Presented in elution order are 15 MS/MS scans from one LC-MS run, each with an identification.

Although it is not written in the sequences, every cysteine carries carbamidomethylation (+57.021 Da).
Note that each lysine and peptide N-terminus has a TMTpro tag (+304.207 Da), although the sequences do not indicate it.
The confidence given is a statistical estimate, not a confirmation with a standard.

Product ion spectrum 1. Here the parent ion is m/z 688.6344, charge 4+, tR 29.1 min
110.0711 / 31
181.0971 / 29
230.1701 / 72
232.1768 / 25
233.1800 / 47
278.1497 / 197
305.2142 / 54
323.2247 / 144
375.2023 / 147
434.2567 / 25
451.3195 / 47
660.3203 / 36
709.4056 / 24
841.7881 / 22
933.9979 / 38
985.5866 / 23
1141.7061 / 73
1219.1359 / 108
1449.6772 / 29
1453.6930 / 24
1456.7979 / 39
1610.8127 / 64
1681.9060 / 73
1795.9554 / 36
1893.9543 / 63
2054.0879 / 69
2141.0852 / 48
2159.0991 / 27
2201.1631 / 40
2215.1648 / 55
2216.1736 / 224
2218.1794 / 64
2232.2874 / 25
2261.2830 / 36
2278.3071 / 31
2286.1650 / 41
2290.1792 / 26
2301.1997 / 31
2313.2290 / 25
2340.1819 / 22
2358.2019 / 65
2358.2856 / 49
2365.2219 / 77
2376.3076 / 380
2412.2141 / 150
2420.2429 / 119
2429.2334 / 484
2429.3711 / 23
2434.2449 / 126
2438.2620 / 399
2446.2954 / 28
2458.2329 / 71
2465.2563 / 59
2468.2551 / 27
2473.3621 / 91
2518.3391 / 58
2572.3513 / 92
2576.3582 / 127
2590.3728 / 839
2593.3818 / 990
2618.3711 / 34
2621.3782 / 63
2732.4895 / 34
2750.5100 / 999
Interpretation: EQENEEKDKEEK (probable)
Modifications: only the fixed ones
Share of listed intensity explained: 4%
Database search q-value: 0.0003
Fragment matches: y1 (451.3195), y3 (709.4056), y4 (1141.7061), b1 (434.2567), b8 (1610.8127), b11 (2301.1997), cleaved tag (305.2142)

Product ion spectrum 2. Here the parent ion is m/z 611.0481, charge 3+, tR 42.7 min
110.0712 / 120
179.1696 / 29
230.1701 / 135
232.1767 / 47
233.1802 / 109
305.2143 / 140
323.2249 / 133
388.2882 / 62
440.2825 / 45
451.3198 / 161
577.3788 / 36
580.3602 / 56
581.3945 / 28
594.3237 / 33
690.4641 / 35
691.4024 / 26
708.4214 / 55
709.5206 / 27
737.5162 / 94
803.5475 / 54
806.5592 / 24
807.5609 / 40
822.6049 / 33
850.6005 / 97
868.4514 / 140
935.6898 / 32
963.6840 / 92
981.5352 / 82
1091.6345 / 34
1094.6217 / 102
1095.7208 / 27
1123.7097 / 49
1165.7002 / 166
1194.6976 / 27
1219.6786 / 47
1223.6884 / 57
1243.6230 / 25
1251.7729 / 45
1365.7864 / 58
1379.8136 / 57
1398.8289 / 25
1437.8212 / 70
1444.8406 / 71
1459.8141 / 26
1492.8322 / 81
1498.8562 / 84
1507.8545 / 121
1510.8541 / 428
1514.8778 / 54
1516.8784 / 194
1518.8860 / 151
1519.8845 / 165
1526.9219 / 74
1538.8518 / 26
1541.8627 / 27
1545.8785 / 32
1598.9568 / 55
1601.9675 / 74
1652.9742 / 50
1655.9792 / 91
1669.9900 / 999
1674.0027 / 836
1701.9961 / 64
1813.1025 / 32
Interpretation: KLLCQEK (confident)
Modifications: only the fixed ones
Share of listed intensity explained: 19%
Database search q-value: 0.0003
Fragment matches: y1 (451.3198), y2 (580.3602), y3 (708.4214), y4 (868.4514), y5 (981.5352), y6 (1094.6217), b1 (737.5162), b2 (850.6005), b3 (963.6840), b4 (1123.7097), b5 (1251.7729), a1 (709.5206), a2 (822.6049), a3 (935.6898), a4 (1095.7208), cleaved tag (305.2143)

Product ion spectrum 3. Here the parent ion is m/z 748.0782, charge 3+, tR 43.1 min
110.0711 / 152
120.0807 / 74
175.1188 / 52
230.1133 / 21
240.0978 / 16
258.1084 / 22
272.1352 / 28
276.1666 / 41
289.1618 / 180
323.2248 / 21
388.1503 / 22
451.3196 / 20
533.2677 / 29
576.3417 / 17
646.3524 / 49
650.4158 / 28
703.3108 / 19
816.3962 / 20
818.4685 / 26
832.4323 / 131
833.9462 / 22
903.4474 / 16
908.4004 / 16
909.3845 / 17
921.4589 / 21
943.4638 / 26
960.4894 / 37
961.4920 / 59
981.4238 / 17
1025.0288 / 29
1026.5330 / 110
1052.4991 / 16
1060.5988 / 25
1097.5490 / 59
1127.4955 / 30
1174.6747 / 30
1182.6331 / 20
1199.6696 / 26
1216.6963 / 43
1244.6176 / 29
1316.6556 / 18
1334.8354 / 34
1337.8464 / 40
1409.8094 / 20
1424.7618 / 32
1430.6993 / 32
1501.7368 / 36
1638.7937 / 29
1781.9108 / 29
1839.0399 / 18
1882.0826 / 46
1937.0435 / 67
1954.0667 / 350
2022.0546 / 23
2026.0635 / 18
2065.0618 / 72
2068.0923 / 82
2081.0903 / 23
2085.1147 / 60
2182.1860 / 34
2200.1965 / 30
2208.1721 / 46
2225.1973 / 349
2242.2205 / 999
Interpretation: RDLEIERPILGQNDNR (confident)
Modifications: only the fixed ones
Share of listed intensity explained: 53%
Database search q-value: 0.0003
Fragment matches: y1 (175.1188), y2 (289.1618), y6 (703.3108), y7 (816.3962), y9 (1026.5330), y10 (1182.6331), y12 (1424.7618), y14^2+ (833.9462), y15 (1781.9108), b2 (576.3417), b4 (818.4685), b6 (1060.5988), b7 (1216.6963), b13 (1839.0399), b14 (1954.0667), b15 (2068.0923), y2-NH3 (272.1352), b7-NH3 (1199.6696), b9-NH3 (1409.8094), b14-NH3 (1937.0435), p (2242.2205)

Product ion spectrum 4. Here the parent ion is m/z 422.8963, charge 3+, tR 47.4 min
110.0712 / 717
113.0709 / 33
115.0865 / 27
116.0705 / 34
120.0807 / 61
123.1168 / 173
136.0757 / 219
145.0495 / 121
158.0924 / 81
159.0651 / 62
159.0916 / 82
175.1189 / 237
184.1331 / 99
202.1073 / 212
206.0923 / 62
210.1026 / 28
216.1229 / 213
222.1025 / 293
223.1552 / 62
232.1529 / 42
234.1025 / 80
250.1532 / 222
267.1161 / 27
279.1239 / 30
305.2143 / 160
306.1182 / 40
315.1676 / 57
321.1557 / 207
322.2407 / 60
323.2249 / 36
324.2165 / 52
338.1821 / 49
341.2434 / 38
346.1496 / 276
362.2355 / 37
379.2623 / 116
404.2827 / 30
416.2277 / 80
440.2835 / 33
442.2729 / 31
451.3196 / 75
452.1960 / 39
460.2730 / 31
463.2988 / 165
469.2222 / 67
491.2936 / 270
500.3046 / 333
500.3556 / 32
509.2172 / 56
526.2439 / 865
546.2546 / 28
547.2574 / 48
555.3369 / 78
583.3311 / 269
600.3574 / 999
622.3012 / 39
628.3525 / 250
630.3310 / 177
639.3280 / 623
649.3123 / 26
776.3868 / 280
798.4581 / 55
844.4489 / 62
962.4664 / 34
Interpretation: WHLGMYR (confident)
Modifications: only the fixed ones
Share of listed intensity explained: 58%
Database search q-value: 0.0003
Fragment matches: y1 (175.1189), y2 (338.1821), y3 (469.2222), y4 (526.2439), y5 (639.3280), y6 (776.3868), b1 (491.2936), b2 (628.3525), b4 (798.4581), y1-NH3 (158.0924), y2-NH3 (321.1557), y3-NH3 (452.1960), y4-NH3 (509.2172), y5-NH3 (622.3012), a1 (463.2988), a2 (600.3574), immonium H (110.0712), immonium Y (136.0757), immonium W (159.0916), cleaved tag (305.2143)

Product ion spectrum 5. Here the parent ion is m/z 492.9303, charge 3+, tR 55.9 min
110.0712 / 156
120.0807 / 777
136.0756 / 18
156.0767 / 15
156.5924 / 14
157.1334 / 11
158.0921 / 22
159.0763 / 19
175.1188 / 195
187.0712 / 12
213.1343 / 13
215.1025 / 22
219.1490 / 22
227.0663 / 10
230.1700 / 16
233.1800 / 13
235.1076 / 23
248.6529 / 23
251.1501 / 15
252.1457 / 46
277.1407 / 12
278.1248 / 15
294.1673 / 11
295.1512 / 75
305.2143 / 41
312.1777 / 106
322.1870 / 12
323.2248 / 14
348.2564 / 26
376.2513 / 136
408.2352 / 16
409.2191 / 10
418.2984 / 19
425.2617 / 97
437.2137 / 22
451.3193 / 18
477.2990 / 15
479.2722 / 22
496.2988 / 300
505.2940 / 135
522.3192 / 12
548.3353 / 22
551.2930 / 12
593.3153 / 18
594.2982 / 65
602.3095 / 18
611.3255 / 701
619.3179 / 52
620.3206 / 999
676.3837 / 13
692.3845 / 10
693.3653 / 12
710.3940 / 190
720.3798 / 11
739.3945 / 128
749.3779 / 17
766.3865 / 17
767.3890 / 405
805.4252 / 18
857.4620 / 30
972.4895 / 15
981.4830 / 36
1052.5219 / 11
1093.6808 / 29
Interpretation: AEDFVDALHR (confident)
Modifications: only the fixed ones
Share of listed intensity explained: 92%
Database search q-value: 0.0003
Fragment matches: y1 (175.1188), y2 (312.1777), y2^2+ (156.5924), y3 (425.2617), y3^2+ (213.1343), y4 (496.2988), y4^2+ (248.6529), y5 (611.3255), y6 (710.3940), y7 (857.4620), y8 (972.4895), b1 (376.2513), b2 (505.2940), b3 (620.3206), b4 (767.3890), b6 (981.4830), b7 (1052.5219), y1-NH3 (158.0921), y2-H2O (294.1673), y2-NH3 (295.1512), y3-NH3 (408.2352), y4-NH3 (479.2722), y5-H2O (593.3153), y5-NH3 (594.2982), y6-H2O (692.3845), y6-NH3 (693.3653), b3-H2O (602.3095), b4-H2O (749.3779), a1 (348.2564), a2 (477.2990), a4 (739.3945), internal DA-CO (159.0763), internal DA (187.0712), internal VD (215.1025), internal LH (251.1501), internal ALH (322.1870), internal DALH (437.2137), immonium H (110.0712), immonium F (120.0807), cleaved tag (305.2143)

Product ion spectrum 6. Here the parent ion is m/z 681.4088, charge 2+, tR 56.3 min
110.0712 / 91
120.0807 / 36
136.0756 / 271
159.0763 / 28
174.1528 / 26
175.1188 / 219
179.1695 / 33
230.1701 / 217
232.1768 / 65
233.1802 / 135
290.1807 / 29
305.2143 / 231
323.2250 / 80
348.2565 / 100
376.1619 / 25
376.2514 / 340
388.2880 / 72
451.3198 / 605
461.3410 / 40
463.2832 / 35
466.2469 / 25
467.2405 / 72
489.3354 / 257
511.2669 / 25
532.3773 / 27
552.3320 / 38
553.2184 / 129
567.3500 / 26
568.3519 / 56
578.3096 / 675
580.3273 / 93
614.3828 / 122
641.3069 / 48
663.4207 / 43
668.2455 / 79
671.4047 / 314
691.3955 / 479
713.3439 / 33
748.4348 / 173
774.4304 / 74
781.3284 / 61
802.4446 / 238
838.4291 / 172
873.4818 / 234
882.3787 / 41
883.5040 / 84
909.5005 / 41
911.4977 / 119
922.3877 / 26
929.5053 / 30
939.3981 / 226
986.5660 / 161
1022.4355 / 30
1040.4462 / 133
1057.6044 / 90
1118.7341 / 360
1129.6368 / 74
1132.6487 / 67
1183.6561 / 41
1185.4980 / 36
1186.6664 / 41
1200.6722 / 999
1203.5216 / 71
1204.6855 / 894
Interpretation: ALAMGYK (probable)
Modifications: only the fixed ones
Share of listed intensity explained: 34%
Fragment matches: y1 (451.3198), y2 (614.3828), y3 (671.4047), y4 (802.4446), y5 (873.4818), y6 (986.5660), b1 (376.2514), b2 (489.3354), b5 (748.4348), b6 (911.4977), a1 (348.2565), a2 (461.3410), a3 (532.3773), a6 (883.5040), immonium Y (136.0756), cleaved tag (305.2143)

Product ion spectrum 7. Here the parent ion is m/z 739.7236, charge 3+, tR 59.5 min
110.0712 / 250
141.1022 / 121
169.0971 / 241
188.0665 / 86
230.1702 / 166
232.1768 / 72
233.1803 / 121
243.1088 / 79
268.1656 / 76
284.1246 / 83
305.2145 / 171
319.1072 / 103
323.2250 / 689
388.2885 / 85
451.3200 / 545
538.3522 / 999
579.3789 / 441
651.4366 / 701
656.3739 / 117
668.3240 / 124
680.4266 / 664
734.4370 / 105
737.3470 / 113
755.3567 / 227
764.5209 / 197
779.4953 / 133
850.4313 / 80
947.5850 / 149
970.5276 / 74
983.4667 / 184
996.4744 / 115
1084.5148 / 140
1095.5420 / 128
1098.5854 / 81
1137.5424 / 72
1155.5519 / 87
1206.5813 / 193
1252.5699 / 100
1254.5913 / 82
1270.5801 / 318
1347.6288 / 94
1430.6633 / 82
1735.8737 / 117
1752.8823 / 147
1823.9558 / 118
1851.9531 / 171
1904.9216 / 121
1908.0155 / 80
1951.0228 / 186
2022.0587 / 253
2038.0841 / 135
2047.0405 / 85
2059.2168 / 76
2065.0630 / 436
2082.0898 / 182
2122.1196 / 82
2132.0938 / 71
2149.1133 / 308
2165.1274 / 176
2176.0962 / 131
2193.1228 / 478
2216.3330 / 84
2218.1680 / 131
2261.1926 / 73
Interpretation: M[Oxidation]SESLDTADPAVTGAK (confident)
Modifications: oxidation on M1
Share of listed intensity explained: 32%
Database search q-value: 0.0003
Fragment matches: y1 (451.3200), y3 (579.3789), y4 (680.4266), y5 (779.4953), y7 (947.5850), b3 (668.3240), b4 (755.3567), b6 (983.4667), b7 (1084.5148), b8 (1155.5519), b9 (1270.5801), b4-H2O (737.3470), b5-H2O (850.4313), b8-H2O (1137.5424), b9-CH4SO (1206.5813), b9-H2O (1252.5699), internal PAV (268.1656), internal ADP (284.1246), cleaved tag (305.2145)

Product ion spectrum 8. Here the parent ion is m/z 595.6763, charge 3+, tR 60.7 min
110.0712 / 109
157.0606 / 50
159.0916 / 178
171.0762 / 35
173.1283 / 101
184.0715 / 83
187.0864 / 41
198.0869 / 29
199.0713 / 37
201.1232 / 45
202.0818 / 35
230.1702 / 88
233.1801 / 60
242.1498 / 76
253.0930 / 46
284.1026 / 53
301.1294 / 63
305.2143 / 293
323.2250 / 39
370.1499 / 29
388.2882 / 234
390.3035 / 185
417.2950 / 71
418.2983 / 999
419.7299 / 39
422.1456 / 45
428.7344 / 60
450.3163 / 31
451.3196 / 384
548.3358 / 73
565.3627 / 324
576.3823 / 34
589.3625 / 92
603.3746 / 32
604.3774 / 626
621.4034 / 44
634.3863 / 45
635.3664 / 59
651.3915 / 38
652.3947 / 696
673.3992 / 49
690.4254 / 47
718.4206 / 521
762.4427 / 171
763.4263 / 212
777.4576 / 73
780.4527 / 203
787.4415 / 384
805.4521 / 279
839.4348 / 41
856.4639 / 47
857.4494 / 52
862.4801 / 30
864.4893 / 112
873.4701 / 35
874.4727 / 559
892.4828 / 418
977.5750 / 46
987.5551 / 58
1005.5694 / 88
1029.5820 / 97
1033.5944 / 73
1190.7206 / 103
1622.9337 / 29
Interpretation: IWNSSLQSNK (confident)
Modifications: only the fixed ones
Share of listed intensity explained: 80%
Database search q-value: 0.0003
Fragment matches: y1 (451.3196), y2 (565.3627), y3 (652.3947), y4 (780.4527), b1 (418.2983), b2 (604.3774), b3 (718.4206), b4 (805.4521), b5 (892.4828), b6 (1005.5694), y2-NH3 (548.3358), y3-H2O (634.3863), y3-NH3 (635.3664), y4-H2O (762.4427), y4-NH3 (763.4263), b4-H2O (787.4415), b5-H2O (874.4727), b6-H2O (987.5551), a1 (390.3035), a2 (576.3823), a3 (690.4254), a4 (777.4576), a5 (864.4893), a6 (977.5750), internal SL-CO (173.1283), internal NS-H2O (184.0715), internal SL (201.1232), internal NS (202.0818), internal LQ (242.1498), internal WN (301.1294), immonium W (159.0916), cleaved tag (305.2143)

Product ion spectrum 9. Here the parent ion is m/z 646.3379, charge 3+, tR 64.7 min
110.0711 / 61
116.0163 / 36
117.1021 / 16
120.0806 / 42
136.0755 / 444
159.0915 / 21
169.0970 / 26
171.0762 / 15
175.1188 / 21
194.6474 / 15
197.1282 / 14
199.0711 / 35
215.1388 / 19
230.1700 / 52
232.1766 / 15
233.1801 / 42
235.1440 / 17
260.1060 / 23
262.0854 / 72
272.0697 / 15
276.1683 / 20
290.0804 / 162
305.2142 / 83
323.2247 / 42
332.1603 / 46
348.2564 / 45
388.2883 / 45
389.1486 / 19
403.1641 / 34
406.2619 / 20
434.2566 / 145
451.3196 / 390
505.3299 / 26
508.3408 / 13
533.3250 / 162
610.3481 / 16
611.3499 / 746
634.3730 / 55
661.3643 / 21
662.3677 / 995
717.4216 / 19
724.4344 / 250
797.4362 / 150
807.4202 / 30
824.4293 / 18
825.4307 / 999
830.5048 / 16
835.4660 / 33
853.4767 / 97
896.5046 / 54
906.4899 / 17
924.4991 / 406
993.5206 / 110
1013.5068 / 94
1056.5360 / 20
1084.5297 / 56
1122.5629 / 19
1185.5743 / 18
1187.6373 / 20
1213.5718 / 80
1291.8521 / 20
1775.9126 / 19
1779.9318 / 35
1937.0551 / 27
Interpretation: EVEYVCELCK (confident)
Modifications: only the fixed ones
Share of listed intensity explained: 85%
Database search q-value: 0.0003
Fragment matches: y1 (451.3196), y2 (611.3499), y3 (724.4344), y4 (853.4767), y5 (1013.5068), b1 (434.2566), b2 (533.3250), b3 (662.3677), b4 (825.4307), b5 (924.4991), b6 (1084.5297), b7 (1213.5718), y4-H2O (835.4660), b4-H2O (807.4202), b5-H2O (906.4899), a1 (406.2619), a2 (505.3299), a3 (634.3730), a4 (797.4362), a5 (896.5046), a6 (1056.5360), a7 (1185.5743), internal VC (260.1060), internal CE-CO (262.0854), internal CE-H2O (272.0697), internal CE (290.0804), internal VCE (389.1486), internal CEL (403.1641), immonium Y (136.0755), cleaved tag (305.2142)

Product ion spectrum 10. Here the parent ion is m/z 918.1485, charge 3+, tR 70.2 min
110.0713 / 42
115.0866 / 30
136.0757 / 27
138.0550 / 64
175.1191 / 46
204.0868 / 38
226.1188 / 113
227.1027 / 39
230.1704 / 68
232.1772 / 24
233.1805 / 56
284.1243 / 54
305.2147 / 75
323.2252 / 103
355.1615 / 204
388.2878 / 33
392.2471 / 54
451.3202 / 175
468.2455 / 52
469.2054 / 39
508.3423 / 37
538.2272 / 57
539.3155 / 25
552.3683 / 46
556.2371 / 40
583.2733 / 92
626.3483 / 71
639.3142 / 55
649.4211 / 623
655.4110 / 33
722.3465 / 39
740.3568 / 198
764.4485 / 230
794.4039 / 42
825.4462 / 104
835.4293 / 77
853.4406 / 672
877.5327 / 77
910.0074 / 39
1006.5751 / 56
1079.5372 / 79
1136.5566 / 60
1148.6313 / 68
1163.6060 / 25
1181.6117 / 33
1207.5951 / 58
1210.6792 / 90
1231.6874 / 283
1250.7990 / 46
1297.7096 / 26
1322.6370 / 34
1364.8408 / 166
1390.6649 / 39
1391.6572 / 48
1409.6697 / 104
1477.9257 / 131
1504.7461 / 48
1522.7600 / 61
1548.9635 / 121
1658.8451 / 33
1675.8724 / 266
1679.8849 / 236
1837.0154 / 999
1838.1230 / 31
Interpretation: SSCTLPEGANSLPQEIDPTK (confident)
Modifications: only the fixed ones
Share of listed intensity explained: 52%
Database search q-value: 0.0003
Fragment matches: y1 (451.3202), y2 (552.3683), y3 (649.4211), y4 (764.4485), y5 (877.5327), y6 (1006.5751), y8 (1231.6874), b1 (392.2471), b3 (639.3142), b4 (740.3568), b5 (853.4406), b7 (1079.5372), b8 (1136.5566), b9 (1207.5951), b4-H2O (722.3465), b5-H2O (835.4293), b11-H2O (1390.6649), b11-NH3 (1391.6572), a5 (825.4462), internal PQ (226.1188), internal PE (227.1027), internal PEG (284.1243), internal PQE (355.1615), internal LPQE (468.2455), internal PEGAN (469.2054), internal PEGANS (556.2371), internal PQEID (583.2733), cleaved tag (305.2147)

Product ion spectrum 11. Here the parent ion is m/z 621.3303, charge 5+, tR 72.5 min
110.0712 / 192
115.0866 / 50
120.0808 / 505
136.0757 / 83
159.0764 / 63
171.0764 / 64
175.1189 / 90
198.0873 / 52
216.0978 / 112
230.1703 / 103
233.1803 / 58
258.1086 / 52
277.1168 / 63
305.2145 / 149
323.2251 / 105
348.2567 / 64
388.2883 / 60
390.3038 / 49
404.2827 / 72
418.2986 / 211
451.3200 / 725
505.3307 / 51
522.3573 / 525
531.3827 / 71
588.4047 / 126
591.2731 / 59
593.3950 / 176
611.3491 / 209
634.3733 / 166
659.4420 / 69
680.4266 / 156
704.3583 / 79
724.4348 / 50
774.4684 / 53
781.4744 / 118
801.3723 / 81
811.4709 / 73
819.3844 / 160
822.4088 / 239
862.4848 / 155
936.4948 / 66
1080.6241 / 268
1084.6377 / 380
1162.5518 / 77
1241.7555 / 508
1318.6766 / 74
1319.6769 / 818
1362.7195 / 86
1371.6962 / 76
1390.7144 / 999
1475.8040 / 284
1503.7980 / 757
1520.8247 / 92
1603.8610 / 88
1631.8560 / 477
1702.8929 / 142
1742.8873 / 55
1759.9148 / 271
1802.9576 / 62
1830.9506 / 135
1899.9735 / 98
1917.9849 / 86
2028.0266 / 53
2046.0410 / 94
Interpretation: LSELDDRADALQAGASQFETSAAK (confident)
Modifications: only the fixed ones
Share of listed intensity explained: 68%
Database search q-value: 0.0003
Fragment matches: y1 (451.3200), y2 (522.3573), y3 (593.3950), y4 (680.4266), y5 (781.4744), b1 (418.2986), b2 (505.3307), b3 (634.3733), b5 (862.4848), b9 (1319.6769), b10 (1390.7144), b11 (1503.7980), b12 (1631.8560), b13 (1702.8929), b14 (1759.9148), b15 (1830.9506), b16 (1917.9849), b17 (2046.0410), b14-NH3 (1742.8873), b16-H2O (1899.9735), b17-H2O (2028.0266), a1 (390.3038), a10 (1362.7195), a11 (1475.8040), a12 (1603.8610), a15 (1802.9576), internal AS (159.0764), internal SQ-H2O (198.0873), internal SQ (216.0978), internal ADA (258.1086), internal FE (277.1168), immonium F (120.0808), cleaved tag (305.2145)

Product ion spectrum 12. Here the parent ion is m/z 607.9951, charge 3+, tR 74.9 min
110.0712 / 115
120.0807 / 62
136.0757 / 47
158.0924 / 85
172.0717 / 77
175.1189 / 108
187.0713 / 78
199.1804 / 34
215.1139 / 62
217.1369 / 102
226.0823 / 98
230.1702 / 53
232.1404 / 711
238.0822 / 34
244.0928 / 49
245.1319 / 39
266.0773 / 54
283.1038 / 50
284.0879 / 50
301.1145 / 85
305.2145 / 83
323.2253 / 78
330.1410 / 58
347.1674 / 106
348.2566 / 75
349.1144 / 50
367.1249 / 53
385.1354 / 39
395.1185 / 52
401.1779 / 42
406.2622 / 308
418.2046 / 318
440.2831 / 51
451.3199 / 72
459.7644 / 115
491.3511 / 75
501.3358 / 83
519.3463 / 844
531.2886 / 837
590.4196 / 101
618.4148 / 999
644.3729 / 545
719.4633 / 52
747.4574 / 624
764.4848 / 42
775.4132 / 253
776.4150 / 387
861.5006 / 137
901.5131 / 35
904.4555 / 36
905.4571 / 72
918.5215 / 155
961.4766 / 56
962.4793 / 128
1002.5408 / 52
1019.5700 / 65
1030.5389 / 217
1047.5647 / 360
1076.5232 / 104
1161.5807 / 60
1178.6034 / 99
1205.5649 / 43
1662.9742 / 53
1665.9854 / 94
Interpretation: TLVENGEMILADGR (confident)
Modifications: only the fixed ones
Share of listed intensity explained: 80%
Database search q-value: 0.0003
Fragment matches: y1 (175.1189), y2 (232.1404), y3 (347.1674), y4 (418.2046), y5 (531.2886), y6 (644.3729), y7 (775.4132), y8 (904.4555), y9 (961.4766), b1 (406.2622), b2 (519.3463), b3 (618.4148), b4 (747.4574), b5 (861.5006), b6 (918.5215), b7 (1047.5647), b8 (1178.6034), y1-NH3 (158.0924), y2-NH3 (215.1139), y3-NH3 (330.1410), y4-NH3 (401.1779), b2-H2O (501.3358), b7-NH3 (1030.5389), b8-NH3 (1161.5807), a2 (491.3511), a3 (590.4196), a4 (719.4633), a7 (1019.5700), internal NG (172.0717), internal GE (187.0713), internal MI-CO (217.1369), internal EN-H2O (226.0823), internal EN (244.0928), internal MI (245.1319), internal ENG-H2O (283.1038), internal ENG (301.1145), cleaved tag (305.2145)

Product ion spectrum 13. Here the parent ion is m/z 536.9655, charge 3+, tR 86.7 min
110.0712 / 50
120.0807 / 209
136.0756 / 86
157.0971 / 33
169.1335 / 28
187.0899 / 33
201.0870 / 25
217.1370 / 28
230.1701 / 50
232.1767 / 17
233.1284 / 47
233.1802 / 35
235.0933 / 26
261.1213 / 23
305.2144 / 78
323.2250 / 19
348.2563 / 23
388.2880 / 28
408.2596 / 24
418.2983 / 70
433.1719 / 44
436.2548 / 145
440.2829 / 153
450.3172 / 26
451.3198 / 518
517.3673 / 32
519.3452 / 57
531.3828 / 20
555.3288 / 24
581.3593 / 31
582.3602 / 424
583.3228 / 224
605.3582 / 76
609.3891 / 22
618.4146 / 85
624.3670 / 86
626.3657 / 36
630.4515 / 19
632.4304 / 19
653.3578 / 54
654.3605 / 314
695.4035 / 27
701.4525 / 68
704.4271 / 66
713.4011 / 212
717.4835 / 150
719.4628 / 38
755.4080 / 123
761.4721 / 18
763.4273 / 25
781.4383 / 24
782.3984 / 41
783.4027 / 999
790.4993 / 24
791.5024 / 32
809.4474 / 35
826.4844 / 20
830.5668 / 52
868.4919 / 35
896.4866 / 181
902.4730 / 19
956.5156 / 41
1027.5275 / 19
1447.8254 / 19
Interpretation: MFAEIMMK (confident)
Modifications: only the fixed ones
Share of listed intensity explained: 64%
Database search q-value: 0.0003
Fragment matches: y1 (451.3198), y2 (582.3602), y3 (713.4011), y4 (826.4844), b1 (436.2548), b2 (583.3228), b3 (654.3605), b4 (783.4027), b5 (896.4866), b6 (1027.5275), a1 (408.2596), a2 (555.3288), a3 (626.3657), a4 (755.4080), a5 (868.4919), internal AE (201.0870), immonium F (120.0807), cleaved tag (305.2144)

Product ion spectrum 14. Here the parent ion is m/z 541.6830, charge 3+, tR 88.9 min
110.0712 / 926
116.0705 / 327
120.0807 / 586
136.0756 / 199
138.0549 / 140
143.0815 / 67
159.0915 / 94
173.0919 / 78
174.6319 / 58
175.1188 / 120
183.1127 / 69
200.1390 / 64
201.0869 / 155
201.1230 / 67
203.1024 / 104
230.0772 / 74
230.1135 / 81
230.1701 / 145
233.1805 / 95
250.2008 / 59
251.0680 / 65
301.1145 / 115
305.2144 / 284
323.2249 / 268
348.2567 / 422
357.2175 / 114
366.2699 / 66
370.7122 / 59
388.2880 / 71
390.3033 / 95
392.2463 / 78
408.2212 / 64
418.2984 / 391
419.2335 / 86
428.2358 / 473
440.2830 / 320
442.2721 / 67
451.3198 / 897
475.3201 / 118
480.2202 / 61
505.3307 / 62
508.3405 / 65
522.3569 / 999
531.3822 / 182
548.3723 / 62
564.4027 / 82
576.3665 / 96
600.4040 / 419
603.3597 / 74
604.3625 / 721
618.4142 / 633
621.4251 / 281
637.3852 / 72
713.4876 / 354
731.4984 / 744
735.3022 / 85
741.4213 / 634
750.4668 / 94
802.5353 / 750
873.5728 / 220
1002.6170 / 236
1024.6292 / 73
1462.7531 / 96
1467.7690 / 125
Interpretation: ILSLAAEVAK (confident)
Modifications: only the fixed ones
Share of listed intensity explained: 48%
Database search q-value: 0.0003
Fragment matches: y1 (451.3198), y2 (522.3569), y3 (621.4251), y4 (750.4668), b1 (418.2984), b2 (531.3822), b3 (618.4142), b4 (731.4984), b5 (802.5353), b6 (873.5728), b7 (1002.6170), y2-NH3 (505.3307), b3-H2O (600.4040), b4-H2O (713.4876), a1 (390.3033), internal AA (143.0815), internal AE-CO (173.0919), internal LS-H2O (183.1127), internal AE (201.0869), internal LS (201.1230), cleaved tag (305.2144)

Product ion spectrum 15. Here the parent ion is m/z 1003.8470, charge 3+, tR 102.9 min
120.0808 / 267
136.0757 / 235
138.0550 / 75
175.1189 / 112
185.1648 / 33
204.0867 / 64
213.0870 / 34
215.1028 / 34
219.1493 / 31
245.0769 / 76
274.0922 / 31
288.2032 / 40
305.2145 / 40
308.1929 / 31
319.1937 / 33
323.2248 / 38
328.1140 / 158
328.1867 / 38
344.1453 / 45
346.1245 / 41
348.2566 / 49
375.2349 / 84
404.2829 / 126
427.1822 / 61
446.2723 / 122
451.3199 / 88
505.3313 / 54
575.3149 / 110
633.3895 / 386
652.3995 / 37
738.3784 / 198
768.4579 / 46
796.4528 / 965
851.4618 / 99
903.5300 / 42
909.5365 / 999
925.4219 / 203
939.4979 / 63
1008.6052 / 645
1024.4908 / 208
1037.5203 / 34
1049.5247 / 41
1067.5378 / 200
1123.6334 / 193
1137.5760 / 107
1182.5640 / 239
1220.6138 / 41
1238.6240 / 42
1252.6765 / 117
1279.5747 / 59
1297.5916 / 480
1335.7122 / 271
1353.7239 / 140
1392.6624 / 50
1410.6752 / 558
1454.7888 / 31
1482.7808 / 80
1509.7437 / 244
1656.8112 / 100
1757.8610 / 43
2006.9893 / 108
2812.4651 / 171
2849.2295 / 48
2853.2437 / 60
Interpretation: VTQYLVDETFVLDDESLYEASLR (confident)
Modifications: only the fixed ones
Share of listed intensity explained: 81%
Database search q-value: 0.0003
Fragment matches: y1 (175.1189), y2 (288.2032), y3 (375.2349), y4 (446.2723), y5 (575.3149), y6 (738.3784), y7 (851.4618), y9 (1067.5378), y10 (1182.5640), y11 (1297.5916), y12 (1410.6752), y13 (1509.7437), y14 (1656.8112), y15 (1757.8610), b1 (404.2829), b2 (505.3313), b3 (633.3895), b4 (796.4528), b5 (909.5365), b6 (1008.6052), b7 (1123.6334), b8 (1252.6765), b9 (1353.7239), y9-H2O (1049.5247), y11-H2O (1279.5747), y12-H2O (1392.6624), b9-H2O (1335.7122), b10-H2O (1482.7808), a4 (768.4579), internal VD (215.1028), internal DE (245.0769), internal DET-H2O (328.1140), internal LVD (328.1867), internal VDE (344.1453), internal DET (346.1245), immonium F (120.0808), immonium Y (136.0757), cleaved tag (305.2145)

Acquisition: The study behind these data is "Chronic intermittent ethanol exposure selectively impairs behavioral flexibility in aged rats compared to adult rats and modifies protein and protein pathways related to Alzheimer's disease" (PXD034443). Species sampled: Rattus norvegicus. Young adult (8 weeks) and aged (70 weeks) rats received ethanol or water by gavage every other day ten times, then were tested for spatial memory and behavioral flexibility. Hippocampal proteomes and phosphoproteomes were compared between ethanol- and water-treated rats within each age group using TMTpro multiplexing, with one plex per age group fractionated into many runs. Recorded for this sample: material: hippocampus; time: aged (70 weeks old at start); tmt mix: ethanol gavage and water gavage rats; fraction: 18. Proteins were proteolysed with trypsin. Measurements were performed with Q Exactive HF as the instrument.